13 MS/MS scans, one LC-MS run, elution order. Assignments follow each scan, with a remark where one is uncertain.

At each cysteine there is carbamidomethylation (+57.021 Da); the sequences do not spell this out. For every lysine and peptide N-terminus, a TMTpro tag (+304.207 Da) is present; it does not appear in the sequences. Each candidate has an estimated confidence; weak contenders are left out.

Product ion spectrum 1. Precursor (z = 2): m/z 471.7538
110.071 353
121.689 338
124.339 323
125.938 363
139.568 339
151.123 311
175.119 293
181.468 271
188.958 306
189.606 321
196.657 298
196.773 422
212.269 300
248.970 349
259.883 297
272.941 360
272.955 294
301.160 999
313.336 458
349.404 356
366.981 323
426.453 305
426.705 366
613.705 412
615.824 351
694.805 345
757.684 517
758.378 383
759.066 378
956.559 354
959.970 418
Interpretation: unknown
Precursor neutral mass: 941.493 Da

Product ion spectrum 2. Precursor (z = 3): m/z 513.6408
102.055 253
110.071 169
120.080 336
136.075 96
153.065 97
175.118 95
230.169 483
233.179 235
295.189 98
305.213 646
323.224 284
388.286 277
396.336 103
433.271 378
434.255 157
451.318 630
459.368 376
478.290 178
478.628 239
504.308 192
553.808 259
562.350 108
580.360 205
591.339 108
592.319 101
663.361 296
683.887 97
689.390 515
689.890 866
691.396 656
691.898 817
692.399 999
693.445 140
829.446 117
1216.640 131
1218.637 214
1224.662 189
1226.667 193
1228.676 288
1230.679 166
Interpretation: QRQELEK [very likely]
Formula: C54[13C]14H117N15[15N]4O20
Backbone bonds with an ion: 5 of 6
Precursor neutral mass: 1537.901 Da
Residues the ladder does not order: Q3-E4
Fragment matches: 451.32 y1, 580.36 y2, 693.45 y3, 433.27 b1, 295.19 b2^2+, 562.35 y2-H2O, 829.45 b4-NH3, 102.06 Imm-E, 305.21 whole tag

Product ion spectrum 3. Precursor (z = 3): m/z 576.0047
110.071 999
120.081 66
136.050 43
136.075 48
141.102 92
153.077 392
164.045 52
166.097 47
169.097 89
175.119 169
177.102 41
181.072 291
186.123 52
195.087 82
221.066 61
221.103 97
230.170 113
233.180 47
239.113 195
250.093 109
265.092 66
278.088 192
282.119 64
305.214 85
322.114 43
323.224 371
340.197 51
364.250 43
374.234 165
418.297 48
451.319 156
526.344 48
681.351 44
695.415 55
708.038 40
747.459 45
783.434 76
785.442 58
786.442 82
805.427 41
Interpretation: LEEENRSLK [likely]
Precursor neutral mass: 1724.992 Da
Fragment matches: 451.32 y1, 418.30 b1, 805.43 b4, 305.21 whole tag

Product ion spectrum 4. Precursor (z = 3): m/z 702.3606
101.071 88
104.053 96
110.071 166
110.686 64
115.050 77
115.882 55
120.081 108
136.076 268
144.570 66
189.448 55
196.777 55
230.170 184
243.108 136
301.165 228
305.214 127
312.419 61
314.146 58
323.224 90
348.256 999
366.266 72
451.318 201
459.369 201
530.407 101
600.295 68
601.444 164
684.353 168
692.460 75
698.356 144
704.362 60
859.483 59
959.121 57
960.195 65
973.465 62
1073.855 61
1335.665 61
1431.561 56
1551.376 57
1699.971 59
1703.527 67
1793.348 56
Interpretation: not identified
Precursor neutral mass: 2104.060 Da

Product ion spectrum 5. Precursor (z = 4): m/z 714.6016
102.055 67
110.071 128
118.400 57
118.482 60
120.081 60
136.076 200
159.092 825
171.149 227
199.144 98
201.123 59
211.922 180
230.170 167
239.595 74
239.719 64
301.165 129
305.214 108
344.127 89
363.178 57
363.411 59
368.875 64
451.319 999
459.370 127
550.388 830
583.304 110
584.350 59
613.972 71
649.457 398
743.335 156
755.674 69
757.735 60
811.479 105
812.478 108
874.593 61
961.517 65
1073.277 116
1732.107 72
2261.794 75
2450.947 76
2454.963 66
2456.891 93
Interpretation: YDCPMDSSSSRDTDWVVVK [very likely]
Formula: C110[13C]14H193N27[15N]4O41S2
Backbone bonds with an ion: 5 of 18
Precursor neutral mass: 2854.377 Da
Residues the ladder does not order: Y1-D2, P4-V16
Fragment matches: 451.32 y1, 550.39 y2, 649.46 y3, 583.30 b2, 743.34 b3, 171.15 VV-CO internal, 199.14 VV internal, 344.13 PMD internal, 136.08 Imm-Y, 159.09 Imm-W, 305.21 whole tag

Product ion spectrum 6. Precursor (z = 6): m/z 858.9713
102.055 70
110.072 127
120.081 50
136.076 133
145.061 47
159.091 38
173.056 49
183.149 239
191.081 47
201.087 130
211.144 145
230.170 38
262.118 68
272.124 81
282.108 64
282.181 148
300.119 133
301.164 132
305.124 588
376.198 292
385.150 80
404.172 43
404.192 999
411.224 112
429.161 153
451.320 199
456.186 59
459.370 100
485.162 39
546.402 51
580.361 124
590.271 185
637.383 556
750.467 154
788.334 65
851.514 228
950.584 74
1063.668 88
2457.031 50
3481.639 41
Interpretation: unidentified
Precursor neutral mass: 5147.784 Da

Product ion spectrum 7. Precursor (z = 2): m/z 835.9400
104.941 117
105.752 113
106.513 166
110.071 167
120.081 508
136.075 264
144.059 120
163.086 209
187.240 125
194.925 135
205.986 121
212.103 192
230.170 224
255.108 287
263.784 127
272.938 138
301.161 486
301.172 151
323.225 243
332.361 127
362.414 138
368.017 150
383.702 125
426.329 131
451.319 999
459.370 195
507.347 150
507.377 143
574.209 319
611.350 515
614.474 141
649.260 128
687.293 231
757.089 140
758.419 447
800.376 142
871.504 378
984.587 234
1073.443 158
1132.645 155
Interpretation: no confident match
Precursor neutral mass: 1669.865 Da

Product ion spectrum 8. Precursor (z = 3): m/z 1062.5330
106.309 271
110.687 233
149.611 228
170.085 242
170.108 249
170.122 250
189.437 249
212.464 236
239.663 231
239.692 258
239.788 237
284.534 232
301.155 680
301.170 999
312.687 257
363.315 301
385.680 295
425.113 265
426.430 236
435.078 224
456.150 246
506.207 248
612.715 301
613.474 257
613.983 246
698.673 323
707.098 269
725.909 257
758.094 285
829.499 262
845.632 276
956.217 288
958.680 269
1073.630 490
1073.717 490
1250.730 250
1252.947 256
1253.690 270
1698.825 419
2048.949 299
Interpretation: not identified
Precursor neutral mass: 3184.577 Da

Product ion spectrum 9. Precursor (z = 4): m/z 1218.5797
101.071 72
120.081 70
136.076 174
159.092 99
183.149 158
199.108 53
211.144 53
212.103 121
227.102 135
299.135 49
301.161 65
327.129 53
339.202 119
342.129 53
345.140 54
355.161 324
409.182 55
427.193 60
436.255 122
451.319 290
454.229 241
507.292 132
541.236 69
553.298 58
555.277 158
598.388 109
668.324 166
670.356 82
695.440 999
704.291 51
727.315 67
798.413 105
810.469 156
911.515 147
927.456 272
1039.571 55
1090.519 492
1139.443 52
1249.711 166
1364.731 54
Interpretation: MAYQEYPNSQNWPEDTNFCFQPEQVVDPIQTDPFK [very likely]
Formula: C207[13C]14H318N48[15N]4O68S2
Backbone bonds with an ion: 14 of 34
Precursor neutral mass: 4870.290 Da
Residues the ladder does not order: P7-V26, P28-I29
Fragment matches: 451.32 y1, 598.39 y2, 695.44 y3, 810.47 y4, 911.52 y5, 1039.57 y6, 1249.71 y8, 1364.73 y9, 436.26 b1, 507.29 b2, 670.36 b3, 798.41 b4, 927.46 b5, 1090.52 b6, 183.15 PI-CO internal, 199.11 PE-CO internal, 211.14 PI internal, 212.10 PN internal, 227.10 PE internal, 299.14 PNS internal, 327.13 QTD-H2O internal, 339.20 PIQ internal, 342.13 PED internal, 345.14 QTD internal, 355.16 QPE internal, 427.19 PNSQ internal, 454.23 PEQV internal, 541.24 PNSQN internal, 553.30 PEQVV internal, 555.28 PIQTD internal, 668.32 PEQVVD internal, 704.29 PEDTNF internal, 727.32 PNSQNW internal, 101.07 Imm-Q, 120.08 Imm-F, 136.08 Imm-Y, 159.09 Imm-W

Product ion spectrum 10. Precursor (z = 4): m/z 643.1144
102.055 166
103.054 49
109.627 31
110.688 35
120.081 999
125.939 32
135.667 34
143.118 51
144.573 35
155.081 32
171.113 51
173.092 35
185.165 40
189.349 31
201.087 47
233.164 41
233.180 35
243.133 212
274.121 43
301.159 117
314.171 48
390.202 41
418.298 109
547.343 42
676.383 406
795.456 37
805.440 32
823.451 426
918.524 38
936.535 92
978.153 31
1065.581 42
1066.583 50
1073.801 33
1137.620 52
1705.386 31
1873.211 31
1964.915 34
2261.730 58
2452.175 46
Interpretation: IEEFLEAVLCPPRYPK [likely]
Precursor neutral mass: 2568.428 Da
Fragment matches: 418.30 b1, 547.34 b2, 676.38 b3, 823.45 b4, 936.54 b5, 1065.58 b6, 805.44 b4-H2O, 918.52 b5-H2O, 795.46 a4, 143.12 AV-CO internal, 171.11 AV internal, 173.09 EA-CO internal, 201.09 EA internal, 243.13 LE internal, 274.12 LC internal, 314.17 LEA internal, 390.20 EFL internal, 102.06 Imm-E, 120.08 Imm-F, 1066.58 b6 M+1

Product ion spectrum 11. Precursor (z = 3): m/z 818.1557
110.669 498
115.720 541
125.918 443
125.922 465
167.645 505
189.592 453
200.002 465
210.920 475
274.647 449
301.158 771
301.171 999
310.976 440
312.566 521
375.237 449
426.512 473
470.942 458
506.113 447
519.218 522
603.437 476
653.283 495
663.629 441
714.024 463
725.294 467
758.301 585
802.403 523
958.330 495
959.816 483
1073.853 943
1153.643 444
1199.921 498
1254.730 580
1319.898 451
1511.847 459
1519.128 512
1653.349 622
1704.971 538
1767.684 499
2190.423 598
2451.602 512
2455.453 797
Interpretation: unknown
Precursor neutral mass: 2451.445 Da

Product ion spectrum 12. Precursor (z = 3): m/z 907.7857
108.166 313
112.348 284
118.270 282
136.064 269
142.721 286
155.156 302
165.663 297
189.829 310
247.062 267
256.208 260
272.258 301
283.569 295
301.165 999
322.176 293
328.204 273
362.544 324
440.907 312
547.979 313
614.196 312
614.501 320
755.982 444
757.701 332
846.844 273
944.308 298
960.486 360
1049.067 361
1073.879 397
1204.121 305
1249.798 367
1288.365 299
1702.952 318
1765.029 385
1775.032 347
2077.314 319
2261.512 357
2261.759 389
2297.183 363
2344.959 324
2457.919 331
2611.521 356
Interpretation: not identified
Precursor neutral mass: 2720.335 Da

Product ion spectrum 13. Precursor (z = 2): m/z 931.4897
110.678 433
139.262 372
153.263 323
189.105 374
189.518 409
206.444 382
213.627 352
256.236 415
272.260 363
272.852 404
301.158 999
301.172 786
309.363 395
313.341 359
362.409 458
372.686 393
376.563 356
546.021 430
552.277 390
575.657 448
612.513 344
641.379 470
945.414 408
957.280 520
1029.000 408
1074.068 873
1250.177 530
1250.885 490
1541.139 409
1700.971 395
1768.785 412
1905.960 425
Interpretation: no confident match
Precursor neutral mass: 1860.965 Da

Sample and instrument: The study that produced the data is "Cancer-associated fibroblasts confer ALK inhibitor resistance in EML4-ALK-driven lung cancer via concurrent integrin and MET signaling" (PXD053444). The sample under study is from Homo sapiens. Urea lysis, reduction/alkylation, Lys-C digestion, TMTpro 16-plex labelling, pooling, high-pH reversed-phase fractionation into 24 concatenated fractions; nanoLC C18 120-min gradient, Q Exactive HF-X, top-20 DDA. The sample: run type: fraction series; extract: whole proteome (no phospho-enrichment); tmt channels: vehicle (DMSO) or ALK inhibitor (AL1), monoculture or coculture with fibroblasts, 4 replicates each; fraction: 11. The fragmentation method was HCD.